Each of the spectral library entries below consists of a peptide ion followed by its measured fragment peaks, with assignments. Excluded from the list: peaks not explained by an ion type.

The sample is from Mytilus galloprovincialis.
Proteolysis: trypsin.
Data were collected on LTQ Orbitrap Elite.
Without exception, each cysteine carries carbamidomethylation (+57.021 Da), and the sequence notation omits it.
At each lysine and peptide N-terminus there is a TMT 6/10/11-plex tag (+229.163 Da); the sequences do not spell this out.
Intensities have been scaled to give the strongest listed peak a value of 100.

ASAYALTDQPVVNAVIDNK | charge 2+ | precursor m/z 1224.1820
	230.17 ... 100 <tag ion>
	273.21 ... 16 <a1>
	301.21 ... 19 <b1>
	376.27 ... 20 <y1>
	388.24 ... 23 <b2>
	459.28 ... 44 <b3>
	490.32 ... 34 <y2>
	605.35 ... 14 <y3>
	622.34 ... 45 <b4>
	693.38 ... 78 <b5>
	806.45 ... 21 <b6>
	1022.53 ... 36 <b8>
Reliability: 0.99